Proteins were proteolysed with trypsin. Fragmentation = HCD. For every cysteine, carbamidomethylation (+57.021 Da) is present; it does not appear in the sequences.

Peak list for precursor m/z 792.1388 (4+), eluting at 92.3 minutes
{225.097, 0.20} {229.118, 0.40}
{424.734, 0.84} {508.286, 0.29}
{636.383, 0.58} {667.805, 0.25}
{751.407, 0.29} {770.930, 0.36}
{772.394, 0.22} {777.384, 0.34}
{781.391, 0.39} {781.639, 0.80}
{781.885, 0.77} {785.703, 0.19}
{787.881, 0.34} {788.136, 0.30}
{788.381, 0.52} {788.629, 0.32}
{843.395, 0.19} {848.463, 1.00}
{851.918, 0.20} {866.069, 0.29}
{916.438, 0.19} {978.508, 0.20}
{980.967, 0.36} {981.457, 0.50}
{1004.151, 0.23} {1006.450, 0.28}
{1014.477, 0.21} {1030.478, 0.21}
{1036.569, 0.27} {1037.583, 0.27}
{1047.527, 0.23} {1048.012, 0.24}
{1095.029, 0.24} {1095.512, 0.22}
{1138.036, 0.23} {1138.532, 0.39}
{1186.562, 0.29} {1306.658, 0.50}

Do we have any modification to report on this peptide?
Yes, modified as follows: carbamylation on the N-terminus.

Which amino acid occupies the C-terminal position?
R, that is, arginine.

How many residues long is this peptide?
The peptide is 28 residues long.

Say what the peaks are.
{"y4": 508.286, "y5": 636.383, "y6": 751.407, "y7": 848.463, "y7 2+": 424.734, "y11": 1306.658, "y14 2+": 851.918, "y15 2+": 916.438, "y16 2+": 980.967, "y17 2+": 1030.478, "y20 2+": 1138.036, "y21 2+": 1186.562, "y23 3+": 866.069, "b9": 978.508, "b20 2+": 1095.029, "y14-NH3 2+": 843.395, "b7-NH3": 777.384, "prec-NH3 4+": 787.881, "int HS": 225.097, "int VE": 229.118, "prec-NH3 4+ isotope": 788.136, "prec-NH3 4+ 2nd isotope": 788.381, "prec-NH3 4+ 3rd isotope": 788.629, "y20 2+ isotope": 1138.532}

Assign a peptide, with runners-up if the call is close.
#1 [Carbamyl]-IDAKVHSPSGAVEECHVSELEPDKYAVR, 0.98

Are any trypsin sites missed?
The count is 2, after K4 and K24.

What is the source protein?
Filamin-B (FLNB, O75369), residues 2319 to 2346.

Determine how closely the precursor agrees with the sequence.
Expected m/z 792.1372; deviation +2.0 ppm.